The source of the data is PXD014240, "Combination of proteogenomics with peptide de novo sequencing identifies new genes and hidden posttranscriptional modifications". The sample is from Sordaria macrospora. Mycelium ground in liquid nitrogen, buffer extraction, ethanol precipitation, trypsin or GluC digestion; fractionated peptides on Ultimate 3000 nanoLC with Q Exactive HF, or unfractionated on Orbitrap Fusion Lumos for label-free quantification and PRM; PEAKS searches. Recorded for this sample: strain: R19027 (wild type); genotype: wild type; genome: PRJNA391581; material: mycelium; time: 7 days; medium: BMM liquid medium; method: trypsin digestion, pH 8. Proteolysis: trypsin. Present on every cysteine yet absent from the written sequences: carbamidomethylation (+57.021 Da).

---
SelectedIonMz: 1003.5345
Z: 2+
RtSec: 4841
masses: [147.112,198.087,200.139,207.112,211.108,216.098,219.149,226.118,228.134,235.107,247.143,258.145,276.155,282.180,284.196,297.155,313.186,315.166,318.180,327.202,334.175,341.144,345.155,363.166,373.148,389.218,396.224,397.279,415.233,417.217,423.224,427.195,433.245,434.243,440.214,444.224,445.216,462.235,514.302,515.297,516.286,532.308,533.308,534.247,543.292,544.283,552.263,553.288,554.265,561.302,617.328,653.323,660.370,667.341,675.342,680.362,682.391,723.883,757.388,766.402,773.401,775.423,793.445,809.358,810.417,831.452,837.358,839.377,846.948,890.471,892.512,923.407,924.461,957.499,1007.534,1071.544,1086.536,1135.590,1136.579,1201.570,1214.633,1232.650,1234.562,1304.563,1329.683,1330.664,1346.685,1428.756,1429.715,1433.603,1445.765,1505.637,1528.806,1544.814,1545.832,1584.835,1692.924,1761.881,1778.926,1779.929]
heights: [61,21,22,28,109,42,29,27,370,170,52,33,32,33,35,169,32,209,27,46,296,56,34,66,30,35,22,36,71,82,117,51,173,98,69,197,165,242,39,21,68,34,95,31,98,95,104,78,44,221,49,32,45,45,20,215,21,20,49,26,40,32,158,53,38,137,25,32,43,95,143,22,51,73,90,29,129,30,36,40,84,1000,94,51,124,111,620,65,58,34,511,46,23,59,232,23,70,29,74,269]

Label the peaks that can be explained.
| m/z | ion |
|---|---|
| 147.112 | y1 +K |
| 276.155 | y2 +E |
| 423.224 | y3 +F |
| 552.263 | y4 +E |
| 680.362 | y5 +K |
| 793.445 | y6 +L |
| 892.512 | y7 +V |
| 1007.534 | y8 +D |
| 1135.590 | y9 +Q |
| 1232.650 | y10 +P |
| 1346.685 | y11 +N |
| 1445.765 | y12 +V |
| 1544.814 | y13 +V |
| 1778.926 | y15 +SF |
| 228.134 | b2 +VQ |
| 315.166 | b3 +S |
| 462.235 | b4 +F |
| 561.302 | b5 +V |
| 660.370 | b6 +V |
| 258.145 | y2-18 |
| 1214.633 | y10-18 |
| 211.108 | b2-17 |
| 297.155 | b3-18 |
| 444.224 | b4-18 |
| 543.292 | b5-18 |
| 544.283 | b5-17 |
| 757.388 | b7-17 |
| 200.139 | a2 |
| 434.243 | a4 |
| 533.308 | a5 |
| 198.087 | internal QS-18 |
| 207.112 | internal SF-28 |
| 216.098 | internal QS |
| 219.149 | internal FV-28 |
| 226.118 | internal PQ |
| 235.107 | internal SF |
| 247.143 | internal FV |
| 313.186 | internal VVN |
| 334.175 | internal SFV |
| 341.144 | internal PQD |
| 345.155 | internal QSF-18 |
| 363.166 | internal QSF |
| 433.245 | internal SFVV |
| 440.214 | internal PQDV |

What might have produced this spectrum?
VQSFVVNPQDVLKEFEK
Conf.: 0.99

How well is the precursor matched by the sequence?
By calculation the m/z is 1003.5333, which means an error of +1.2 ppm.

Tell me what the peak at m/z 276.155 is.
You are looking at y2 at m/z 276.155, which corresponds to the last 2 residues (EK), charge 1+.